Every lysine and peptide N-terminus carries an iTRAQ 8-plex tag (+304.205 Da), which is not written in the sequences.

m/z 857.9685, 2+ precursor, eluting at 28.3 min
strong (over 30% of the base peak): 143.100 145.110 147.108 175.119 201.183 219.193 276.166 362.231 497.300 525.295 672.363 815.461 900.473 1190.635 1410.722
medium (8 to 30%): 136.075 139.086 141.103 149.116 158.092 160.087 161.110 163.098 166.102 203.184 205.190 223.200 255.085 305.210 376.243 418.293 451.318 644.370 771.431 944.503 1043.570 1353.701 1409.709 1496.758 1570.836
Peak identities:
- 136.075: imm(Y)
- 158.092: y(1)-NH3
- 175.119: y(1)
- 276.166: y(2)
- 305.210: intact tag
- 362.231: b(1)
- 497.300: a(2)
- 525.295: b(2)
- 644.370: a(3)
- 672.363: b(3)
- 771.431: b(4)
- 815.461: y(7)
- 900.473: b(5)
- 944.503: y(8)
- 1043.570: y(9)
- 1190.635: y(10)
- 1353.701: y(11)
Suggested sequence: GYFVEPTIVETR
P(correct): 99%
Formula: C72[13C]7H123N18[15N]O23
Calculated monoisotopic mass: 1713.9244 Da
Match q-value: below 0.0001

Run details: Origin (species): Acanthochromis polyacanthus. Sample conditions: material: whole brain; time: juvenile, 5 weeks old; extract: protein, tryptic peptides, SCX fractionated; mixed channels: control and elevated CO2 (short-term, long-term, inter-generational) for sensitive and tolerant parental phenotypes. Digestion: trypsin. Acquired on Q Exactive HF.